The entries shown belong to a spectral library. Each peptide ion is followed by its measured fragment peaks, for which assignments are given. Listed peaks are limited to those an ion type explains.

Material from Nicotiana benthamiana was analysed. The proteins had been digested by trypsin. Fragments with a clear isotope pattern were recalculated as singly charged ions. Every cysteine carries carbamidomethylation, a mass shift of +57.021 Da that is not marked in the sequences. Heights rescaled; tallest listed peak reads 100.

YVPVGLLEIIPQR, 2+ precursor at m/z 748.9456
101.071 5 Q immonium
136.076 57 Y immonium
175.119 17 y1
235.144 72 a2
254.150 46 int. PVG
263.139 25 b2
360.192 10 b3
367.234 57 int. PVGL
383.204 9 y3-17
400.230 100 y3
413.239 5 int. GLLE
480.318 32 int. PVGLL
513.316 54 y4
609.361 35 int. PVGLLE
626.398 59 y5
755.441 52 y6
868.525 52 y7
981.610 9 y8
Probability: 99%

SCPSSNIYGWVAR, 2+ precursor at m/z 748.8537
133.043 3 C(cam) immonium
136.076 3 Y immonium
157.097 2 int. PS-28
159.092 2 W immonium
175.119 9 y1
185.092 4 int. PS
220.075 7 a2
246.156 2 y2
248.070 16 b2
345.224 3 y3
386.167 3 int. PSSN
499.251 5 int. PSSNI
588.325 10 y5
751.389 27 y6
864.473 6 y7
978.516 8 y8
1065.548 12 y9
1152.579 12 y10
1249.632 100 y11
1409.663 2 y12
Probability: 99%

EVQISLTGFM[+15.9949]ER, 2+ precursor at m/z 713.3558
101.071 34 Q immonium
120.081 23 F immonium
175.119 11 y1
201.123 29 a2
211.107 16 b2-18
214.155 12 int. QI-28
228.134 8 int. VQ
229.118 11 b2
242.150 6 int. QI
339.166 51 b3-18
357.177 43 b3
470.261 5 b4
539.282 7 b5-18
590.290 24 y10-18^2
655.286 34 y5
692.335 18 y6-64
756.334 52 y6
805.419 13 y7-64
869.417 29 y7
892.451 44 y8-64
938.442 5 y8-18
956.449 100 y8
1005.536 21 y9-64
1069.533 39 y9
1133.594 7 y10-64
1197.591 12 y10
Probability: 99%

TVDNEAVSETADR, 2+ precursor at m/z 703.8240
173.128 97 a2
175.119 18 y1
183.113 2 b2-18
201.123 39 b2
202.082 2 int. DN-28
230.077 10 int. DN
244.093 4 int. NE
258.144 3 int. AVS
290.146 3 y2
298.140 2 b3-18
315.130 3 int. NEA
316.150 11 b3
359.120 9 int. DNE
361.184 4 y3
413.165 4 b4-17
430.158 7 int. DNEA
430.194 4 b4
462.230 13 y4
541.226 4 b5-18
542.209 11 b5-17
559.235 14 b5
591.272 8 y5
612.263 6 b6-18
613.248 6 b6-17
630.277 3 b6
678.304 100 y6
777.372 65 y7
848.410 90 y8
977.450 19 y9
1091.494 25 y10
1188.511 2 y11-18
1189.500 15 y11-17
1206.523 99 y11
Probability: 99%

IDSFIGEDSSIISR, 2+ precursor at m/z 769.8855
120.081 6 F immonium
175.119 3 y1
201.123 4 a2
207.113 5 int. SF-28
227.175 1 int. II
229.118 11 b2
233.165 4 int. FI-28
235.107 6 int. SF
261.160 2 int. FI
262.151 4 y2
298.140 9 b3-18
316.150 13 b3
332.124 6 int. DSF-18
348.191 2 int. SFI
350.135 6 int. DSF
375.235 4 y3
435.224 8 a4
445.208 11 b4-18
463.218 12 b4
488.318 1 y4
575.350 2 y5
662.382 9 y6
760.880 1 parent-18^2
777.409 13 y7
906.452 12 y8
945.460 4 y9-18
963.473 100 y9
1058.549 1 y10-18
1076.557 37 y10
1223.626 8 y11
1292.649 2 y12-18
1310.655 8 y12
1425.685 5 y13
Probability: 99%